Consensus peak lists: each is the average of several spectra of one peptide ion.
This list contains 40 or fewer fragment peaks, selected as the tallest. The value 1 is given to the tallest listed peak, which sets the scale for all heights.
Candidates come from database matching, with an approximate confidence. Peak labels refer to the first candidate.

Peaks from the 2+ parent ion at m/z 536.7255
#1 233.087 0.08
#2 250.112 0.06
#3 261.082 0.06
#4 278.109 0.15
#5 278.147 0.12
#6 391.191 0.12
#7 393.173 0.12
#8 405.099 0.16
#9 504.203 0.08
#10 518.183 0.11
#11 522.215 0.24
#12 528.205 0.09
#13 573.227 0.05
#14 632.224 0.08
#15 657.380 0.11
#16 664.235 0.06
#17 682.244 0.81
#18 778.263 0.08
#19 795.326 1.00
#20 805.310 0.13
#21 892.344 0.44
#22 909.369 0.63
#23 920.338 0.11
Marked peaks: 250.112 (a_2); 261.082 (b_2-NH3); 278.109 (b_2); 278.147 (y_2); 391.191 (b_3); 393.173 (y_3); 405.099 (internal C[Carbamidomethyl]ED); 504.203 (y_4-H2O); 518.183 (internal LC[Carbamidomethyl]ED); 522.215 (y_4); 528.205 (prec-NH3++); 664.235 (y_5-H2O); 682.244 (y_5); 778.263 (b_6-NH3); 795.326 (y_6); 892.344 (y_7-NH3); 909.369 (y_7)
Rank 1: YNLC[Carbamidomethyl]EDMK - 99%
Modifications: carbamidomethylation on C4 | Matched intensity: 89% | Backbone bonds with an ion: 6 of 7 | Stretches of unproven order: M7-K8

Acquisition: Organism of origin: Zea mays. The data were collected using CID fragmentation.